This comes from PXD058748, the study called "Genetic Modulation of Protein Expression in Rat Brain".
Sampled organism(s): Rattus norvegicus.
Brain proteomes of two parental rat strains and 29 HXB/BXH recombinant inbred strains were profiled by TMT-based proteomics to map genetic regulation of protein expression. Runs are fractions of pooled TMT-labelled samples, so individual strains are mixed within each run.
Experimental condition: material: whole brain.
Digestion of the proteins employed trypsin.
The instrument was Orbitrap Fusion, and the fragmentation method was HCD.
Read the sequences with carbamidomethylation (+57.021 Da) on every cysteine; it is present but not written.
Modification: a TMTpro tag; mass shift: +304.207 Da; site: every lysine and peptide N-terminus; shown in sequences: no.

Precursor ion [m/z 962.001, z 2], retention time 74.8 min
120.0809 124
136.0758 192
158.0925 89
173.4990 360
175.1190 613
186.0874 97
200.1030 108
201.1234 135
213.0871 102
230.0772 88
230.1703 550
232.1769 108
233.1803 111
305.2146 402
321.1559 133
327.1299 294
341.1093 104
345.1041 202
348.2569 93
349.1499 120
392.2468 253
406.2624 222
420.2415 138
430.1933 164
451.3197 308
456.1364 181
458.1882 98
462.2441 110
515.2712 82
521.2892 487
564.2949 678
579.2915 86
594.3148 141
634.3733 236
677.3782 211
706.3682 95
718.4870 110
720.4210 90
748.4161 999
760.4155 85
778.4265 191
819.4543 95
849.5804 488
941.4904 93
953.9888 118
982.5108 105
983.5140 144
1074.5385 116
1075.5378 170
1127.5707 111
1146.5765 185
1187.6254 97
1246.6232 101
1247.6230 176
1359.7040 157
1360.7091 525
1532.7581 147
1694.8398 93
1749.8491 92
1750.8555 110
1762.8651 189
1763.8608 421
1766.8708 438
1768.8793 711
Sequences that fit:
1) SGDITYGQFAQLYR 0.90
Molecular formula: C81[13C]7H132N20[15N]2O26
Bond coverage: 6 of 13
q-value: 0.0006
Order not fixed by the main ion series: G2-D3, G7-Y13
Fragment assignments:
120.0809 → imm F
136.0758 → imm Y
158.0925 → y1-17
175.1190 → y1
305.2146 → cleaved tag
321.1559 → y2-17
349.1499 → int(YGQ)
392.2468 → b1
564.2949 → b3
677.3782 → b4
760.4155 → b5-18
778.4265 → b5
941.4904 → b6
982.5108 → y8
1246.6232 → y10
1359.7040 → y11